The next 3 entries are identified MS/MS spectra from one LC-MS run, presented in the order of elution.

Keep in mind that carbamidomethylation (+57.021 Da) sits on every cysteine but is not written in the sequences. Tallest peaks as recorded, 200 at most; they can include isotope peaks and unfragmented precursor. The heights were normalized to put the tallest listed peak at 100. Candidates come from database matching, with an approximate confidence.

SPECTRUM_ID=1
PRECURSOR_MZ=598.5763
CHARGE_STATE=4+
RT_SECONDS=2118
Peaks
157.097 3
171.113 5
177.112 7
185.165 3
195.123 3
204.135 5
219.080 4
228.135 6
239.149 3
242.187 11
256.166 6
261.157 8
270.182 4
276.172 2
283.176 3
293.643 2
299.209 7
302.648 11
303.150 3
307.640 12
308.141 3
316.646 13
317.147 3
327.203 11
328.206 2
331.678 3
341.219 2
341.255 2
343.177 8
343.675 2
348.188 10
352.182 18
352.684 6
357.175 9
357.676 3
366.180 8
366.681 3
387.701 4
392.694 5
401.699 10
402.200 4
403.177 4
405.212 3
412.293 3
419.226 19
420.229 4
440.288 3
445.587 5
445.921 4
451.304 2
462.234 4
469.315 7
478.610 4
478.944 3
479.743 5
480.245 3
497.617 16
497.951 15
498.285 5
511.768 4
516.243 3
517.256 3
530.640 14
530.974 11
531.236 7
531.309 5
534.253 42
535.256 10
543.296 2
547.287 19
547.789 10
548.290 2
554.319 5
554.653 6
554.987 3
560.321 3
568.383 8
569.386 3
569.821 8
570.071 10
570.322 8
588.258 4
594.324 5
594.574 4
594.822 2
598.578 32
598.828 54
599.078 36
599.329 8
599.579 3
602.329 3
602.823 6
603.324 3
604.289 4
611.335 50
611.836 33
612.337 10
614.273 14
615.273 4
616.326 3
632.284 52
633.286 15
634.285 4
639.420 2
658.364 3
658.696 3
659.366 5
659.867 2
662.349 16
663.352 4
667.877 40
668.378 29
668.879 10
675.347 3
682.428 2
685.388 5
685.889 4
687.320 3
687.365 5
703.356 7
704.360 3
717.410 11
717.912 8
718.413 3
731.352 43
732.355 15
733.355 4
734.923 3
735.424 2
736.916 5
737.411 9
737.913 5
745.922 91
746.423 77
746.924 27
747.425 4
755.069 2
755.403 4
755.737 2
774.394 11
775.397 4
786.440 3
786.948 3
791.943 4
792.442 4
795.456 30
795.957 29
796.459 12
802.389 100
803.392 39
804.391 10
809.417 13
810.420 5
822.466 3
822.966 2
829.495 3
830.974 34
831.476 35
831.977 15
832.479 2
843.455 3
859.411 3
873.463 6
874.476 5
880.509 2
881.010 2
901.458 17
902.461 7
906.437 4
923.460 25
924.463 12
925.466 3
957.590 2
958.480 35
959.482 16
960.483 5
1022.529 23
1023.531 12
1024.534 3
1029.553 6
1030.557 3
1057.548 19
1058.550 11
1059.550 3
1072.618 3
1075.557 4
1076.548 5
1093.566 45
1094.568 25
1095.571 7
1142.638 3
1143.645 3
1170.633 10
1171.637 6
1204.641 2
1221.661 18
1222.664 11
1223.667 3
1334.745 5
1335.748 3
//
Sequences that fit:
#1 DMRQTVAVGVIKAVNFKDASGGK, very strong
Mods: none; Cleavages seen: 20 of 22; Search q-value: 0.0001
Fragment ions:
157.097 → int(VG)
171.113 → int(VA)
204.135 → y2
219.080 → a2
228.135 → int(AVG)
242.187 → int(IK)
256.166 → int(VGV)
261.157 → y3
270.182 → int(VAV)
276.172 → int(FK)
299.209 → int(KAV)
307.640 → b5-18^2
308.141 → b5-18^2+i
316.646 → b5^2
317.147 → b5^2+i
327.203 → int(VAVG)
328.206 → int(VAVG)+i
331.678 → y7^2
341.255 → int(VIK)
348.188 → y4
357.175 → b6-18^2
357.676 → b6-18^2+i
366.180 → b6^2
366.681 → b6^2+i
392.694 → b7-18^2
401.699 → b7^2
402.200 → int(KDAS)
403.177 → b3
405.212 → y8^2
412.293 → int(VIKA)
419.226 → y5
420.229 → y5+i
445.587 → y13^3
445.921 → y13^3+i
462.234 → y9^2
478.610 → y14^3
478.944 → y14^3+i
479.743 → b9^2
480.245 → b9^2+i
497.617 → y15^3
497.951 → y15^3+i
498.285 → y15^3+2i
511.768 → y10^2
516.243 → y6-18
517.256 → int(MRQT)
530.640 → y16^3
530.974 → y16^3+i
531.236 → b4
531.309 → y16^3+2i
534.253 → y6
535.256 → y6+i
547.287 → y11^2
547.789 → y11^2+i
548.290 → y11^2+2i
554.319 → y17^3
554.653 → y17^3+i
554.987 → y17^3+2i
569.821 → y22^4
570.071 → y22^4+i
570.322 → y22^4+2i
594.324 → precursor-17^4
594.574 → precursor-17^4+i
594.822 → precursor-17^4+2i
598.578 → precursor^4
598.828 → precursor^4+i
599.078 → precursor^4+2i
599.329 → precursor^4+3i
602.329 → y12-18^2
602.823 → y12-17^2
603.324 → y12-17^2+i
604.289 → a5
611.335 → y12^2
611.836 → y12^2+i
612.337 → y12^2+2i
614.273 → b5-18
615.273 → b5-18+i
632.284 → b5
633.286 → b5+i
634.285 → b5+2i
658.364 → b18^3
658.696 → b18^3+i
659.366 → y13-17^2
659.867 → y13-17^2+i
662.349 → y7
663.352 → y7+i
667.877 → y13^2
668.378 → y13^2+i
668.879 → y13^2+2i
685.388 → b13^2
685.889 → b13^2+i
703.356 → a6
704.360 → a6+i
717.410 → y14^2
717.912 → y14^2+i
718.413 → y14^2+2i
731.352 → b6
732.355 → b6+i
733.355 → b6+2i
734.923 → b14^2
735.424 → b14^2+i
736.916 → y15-18^2
737.411 → y15-17^2
737.913 → y15-17^2+i
745.922 → y15^2
746.423 → y15^2+i
746.924 → y15^2+2i
747.425 → y15^2+3i
774.394 → a7
775.397 → a7+i
791.943 → b15^2
792.442 → b15^2+i
795.456 → y16^2
795.957 → y16^2+i
796.459 → y16^2+2i
802.389 → b7
803.392 → b7+i
804.391 → b7+2i
809.417 → y8
810.420 → y8+i
822.466 → y17-17^2
822.966 → y17-17^2+i
830.974 → y17^2
831.476 → y17^2+i
831.977 → y17^2+2i
832.479 → y17^2+3i
873.463 → a8
880.509 → y18^2
881.010 → y18^2+i
901.458 → b8
902.461 → b8+i
906.437 → y9-17
923.460 → y9
924.463 → y9+i
925.466 → y9+2i
958.480 → b9
959.482 → b9+i
960.483 → b9+2i
1022.529 → y10
1023.531 → y10+i
1024.534 → y10+2i
1029.553 → a10
1030.557 → a10+i
1057.548 → b10
1058.550 → b10+i
1059.550 → b10+2i
1075.557 → y11-18
1076.548 → y11-17
1093.566 → y11
1094.568 → y11+i
1095.571 → y11+2i
1142.638 → a11
1143.645 → a11+i
1170.633 → b11
1171.637 → b11+i
1204.641 → y12-17
1221.661 → y12
1222.664 → y12+i
1223.667 → y12+2i
1334.745 → y13
1335.748 → y13+i

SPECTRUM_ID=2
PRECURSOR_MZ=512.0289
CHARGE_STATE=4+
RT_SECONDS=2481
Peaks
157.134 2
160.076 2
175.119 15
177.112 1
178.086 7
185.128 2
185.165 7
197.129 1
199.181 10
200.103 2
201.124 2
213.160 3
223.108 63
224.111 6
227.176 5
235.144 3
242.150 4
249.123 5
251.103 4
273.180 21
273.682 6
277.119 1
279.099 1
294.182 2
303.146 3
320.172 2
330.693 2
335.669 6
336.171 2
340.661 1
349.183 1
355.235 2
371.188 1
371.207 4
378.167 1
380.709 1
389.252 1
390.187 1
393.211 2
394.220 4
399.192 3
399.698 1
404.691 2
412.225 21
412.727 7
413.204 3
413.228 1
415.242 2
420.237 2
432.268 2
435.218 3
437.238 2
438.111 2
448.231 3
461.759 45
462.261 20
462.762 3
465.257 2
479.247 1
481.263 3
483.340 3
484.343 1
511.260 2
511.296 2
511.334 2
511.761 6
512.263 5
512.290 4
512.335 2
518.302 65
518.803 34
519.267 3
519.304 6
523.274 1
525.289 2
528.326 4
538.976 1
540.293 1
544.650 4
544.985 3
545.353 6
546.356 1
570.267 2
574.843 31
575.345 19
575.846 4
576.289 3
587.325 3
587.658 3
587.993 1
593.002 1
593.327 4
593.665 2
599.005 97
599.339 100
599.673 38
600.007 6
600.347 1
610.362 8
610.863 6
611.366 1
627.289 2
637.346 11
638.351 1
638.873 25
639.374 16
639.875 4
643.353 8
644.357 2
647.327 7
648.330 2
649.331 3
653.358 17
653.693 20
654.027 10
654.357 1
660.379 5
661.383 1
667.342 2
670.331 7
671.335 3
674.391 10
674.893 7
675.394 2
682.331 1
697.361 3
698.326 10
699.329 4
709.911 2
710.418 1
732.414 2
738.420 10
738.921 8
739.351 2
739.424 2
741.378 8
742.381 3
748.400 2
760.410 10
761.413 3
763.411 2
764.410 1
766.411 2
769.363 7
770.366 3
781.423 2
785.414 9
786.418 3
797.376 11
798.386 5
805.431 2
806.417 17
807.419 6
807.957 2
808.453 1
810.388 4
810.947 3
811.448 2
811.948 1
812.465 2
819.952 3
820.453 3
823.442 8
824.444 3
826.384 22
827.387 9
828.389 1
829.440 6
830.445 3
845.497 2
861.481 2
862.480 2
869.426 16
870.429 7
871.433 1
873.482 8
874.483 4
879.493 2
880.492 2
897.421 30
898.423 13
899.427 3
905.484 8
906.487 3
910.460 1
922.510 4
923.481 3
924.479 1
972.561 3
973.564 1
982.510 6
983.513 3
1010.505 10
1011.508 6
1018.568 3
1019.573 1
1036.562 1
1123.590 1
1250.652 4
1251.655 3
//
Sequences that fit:
#1 SYYRGAAGALLVYDITRR, very strong
Mods: none; Cleavages seen: 16 of 17; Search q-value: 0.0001
Fragment ions:
157.134 → int(AL-28)
175.119 → y1
185.128 → int(AL)
185.165 → int(LV-28)
199.181 → int(LL-28)
200.103 → int(GAA)
213.160 → int(LV)
223.108 → a2
224.111 → a2+i
227.176 → int(LL)
242.150 → int(GAL)
251.103 → b2
273.180 → y4^2
273.682 → y4^2+i
279.099 → int(YD)
320.172 → int(YR)
330.693 → y5^2
340.661 → b6-18^2
355.235 → int(GALL)
378.167 → int(VYD)
404.691 → b8-18^2
412.225 → y6^2
412.727 → y6^2+i
413.228 → y6^2+2i
415.242 → y3-17
432.268 → y3
448.231 → int(YRGA)
461.759 → y7^2
462.261 → y7^2+i
462.762 → y7^2+2i
518.302 → y8^2
518.803 → y8^2+i
519.304 → y8^2+2i
528.326 → y4-17
544.650 → y15^3
544.985 → y15^3+i
545.353 → y4
546.356 → y4+i
570.267 → b4
574.843 → y9^2
575.345 → y9^2+i
575.846 → y9^2+2i
599.005 → y16^3
599.339 → y16^3+i
599.673 → y16^3+2i
600.007 → y16^3+3i
610.362 → y10^2
610.863 → y10^2+i
611.366 → y10^2+2i
627.289 → b5
638.873 → y11^2
639.374 → y11^2+i
639.875 → y11^2+2i
643.353 → y5-17
644.357 → y5-17+i
653.358 → y17^3
653.693 → y17^3+i
654.027 → y17^3+2i
654.357 → y17^3+3i
660.379 → y5
661.383 → y5+i
670.331 → a6
671.335 → a6+i
674.391 → y12^2
674.893 → y12^2+i
675.394 → y12^2+2i
698.326 → b6
699.329 → b6+i
709.911 → y13^2
710.418 → y13^2+i
738.420 → y14^2
738.921 → y14^2+i
739.424 → y14^2+2i
769.363 → b7
770.366 → b7+i
798.386 → a8
805.431 → y6-18
806.417 → y6-17
807.419 → y6-17+i
807.957 → y15-17^2
808.453 → y15-17^2+i
823.442 → y6
824.444 → y6+i
826.384 → b8
827.387 → b8+i
828.389 → b8+2i
869.426 → a9
870.429 → a9+i
871.433 → a9+2i
897.421 → b9
898.423 → b9+i
899.427 → b9+2i
905.484 → y7-17
906.487 → y7-17+i
922.510 → y7
982.510 → a10
983.513 → a10+i
1010.505 → b10
1011.508 → b10+i
1018.568 → y8-17
1019.573 → y8-17+i
1123.590 → b11

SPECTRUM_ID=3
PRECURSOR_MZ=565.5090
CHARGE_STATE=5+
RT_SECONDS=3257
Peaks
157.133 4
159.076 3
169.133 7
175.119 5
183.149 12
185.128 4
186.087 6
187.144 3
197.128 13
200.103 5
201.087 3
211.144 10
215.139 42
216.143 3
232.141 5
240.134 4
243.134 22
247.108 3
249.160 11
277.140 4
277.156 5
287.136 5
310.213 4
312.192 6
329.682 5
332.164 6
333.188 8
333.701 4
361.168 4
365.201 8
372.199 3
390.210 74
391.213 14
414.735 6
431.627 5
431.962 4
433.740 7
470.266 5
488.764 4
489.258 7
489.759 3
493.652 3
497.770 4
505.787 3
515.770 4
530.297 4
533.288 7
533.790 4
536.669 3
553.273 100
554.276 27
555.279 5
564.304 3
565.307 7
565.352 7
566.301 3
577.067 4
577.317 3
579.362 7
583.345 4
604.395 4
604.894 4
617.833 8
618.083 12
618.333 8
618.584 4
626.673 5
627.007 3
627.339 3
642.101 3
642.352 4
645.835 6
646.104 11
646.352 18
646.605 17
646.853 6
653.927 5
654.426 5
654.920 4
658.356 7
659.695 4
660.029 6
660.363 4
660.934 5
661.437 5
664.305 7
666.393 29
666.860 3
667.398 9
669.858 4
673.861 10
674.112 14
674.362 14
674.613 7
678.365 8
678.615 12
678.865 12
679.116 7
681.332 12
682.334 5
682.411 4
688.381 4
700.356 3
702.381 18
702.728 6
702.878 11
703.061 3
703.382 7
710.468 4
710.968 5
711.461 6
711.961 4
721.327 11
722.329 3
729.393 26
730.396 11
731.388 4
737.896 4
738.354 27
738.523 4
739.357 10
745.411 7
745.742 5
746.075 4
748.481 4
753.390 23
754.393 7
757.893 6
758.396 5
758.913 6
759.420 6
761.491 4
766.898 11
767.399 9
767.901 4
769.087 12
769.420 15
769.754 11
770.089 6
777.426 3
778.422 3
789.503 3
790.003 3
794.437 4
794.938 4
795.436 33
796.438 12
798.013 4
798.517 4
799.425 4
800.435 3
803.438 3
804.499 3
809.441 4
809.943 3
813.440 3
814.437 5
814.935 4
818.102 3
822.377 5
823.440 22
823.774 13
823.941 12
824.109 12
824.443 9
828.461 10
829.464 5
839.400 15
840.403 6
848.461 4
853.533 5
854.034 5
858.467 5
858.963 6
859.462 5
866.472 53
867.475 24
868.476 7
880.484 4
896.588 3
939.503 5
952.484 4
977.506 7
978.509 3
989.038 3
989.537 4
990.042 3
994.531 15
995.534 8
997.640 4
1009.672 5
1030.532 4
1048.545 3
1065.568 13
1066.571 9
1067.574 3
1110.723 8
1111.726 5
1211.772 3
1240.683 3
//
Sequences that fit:
#1 IELYAEKVAARGLCAIAQAESLRYK, very strong
Mods: only the fixed ones; Cleavages seen: 12 of 24; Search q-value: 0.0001
Fragment ions:
215.139 → a2
216.143 → a2+i
243.134 → b2
333.701 → y5^2
433.740 → y7^2
488.764 → y8-18^2
489.258 → y8-17^2
489.759 → y8-17^2+i
497.770 → y8^2
533.288 → y9^2
533.790 → y9^2+i
579.362 → y4
626.673 → y17^3
627.007 → y17^3+i
627.339 → y17^3+2i
659.695 → y18^3
660.029 → y18^3+i
660.363 → y18^3+2i
666.393 → y5
667.398 → y5+i
745.411 → y20^3
745.742 → y20^3+i
746.075 → y20^3+2i
753.390 → y13-17^2
769.087 → y21^3
769.420 → y21^3+i
769.754 → y21^3+2i
770.089 → y21^3+3i
777.426 → y6-18
795.436 → y6
796.438 → y6+i
814.437 → b15-18^2
814.935 → b15-18^2+i
823.440 → b15^2
823.941 → b15^2+i
824.443 → b15^2+2i
848.461 → y7-18
866.472 → y7
867.475 → y7+i
868.476 → y7+2i
939.503 → y17^2
977.506 → y8-17
978.509 → y8-17+i
989.038 → y18^2
989.537 → y18^2+i
990.042 → y18^2+2i
994.531 → y8
995.534 → y8+i
1048.545 → y9-17
1065.568 → y9
1066.571 → y9+i
1067.574 → y9+2i
Probably mixed in: VPLTSALKAKILALTGQYGTGR [z=4] - y1 175.119, b2 197.128, y2 232.141, b3 310.213, y3 333.188, y4 390.210, y5 553.273, y6 681.332, b7 682.411, y7 738.354, y8 839.400, y9 952.484

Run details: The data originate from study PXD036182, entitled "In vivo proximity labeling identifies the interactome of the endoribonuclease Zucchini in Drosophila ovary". The analysed material came from Drosophila melanogaster. Ovaries lysed in SDS, acetone precipitated, urea denatured, reduced, alkylated, trypsin digested; biotinylated peptides enriched on streptavidin beads and eluted with acetonitrile/TFA; label-free LC-MS/MS on Orbitrap Eclipse. Sample conditions: material: ovary; genotype: transgenic Zucchini-TurboID; treatment: bait: Zucchini-TurboID; extract: streptavidin-enriched biotinylated peptides. Protein digestion was performed with trypsin. Peptides were fragmented with HCD and the spectra were recorded on Orbitrap Eclipse.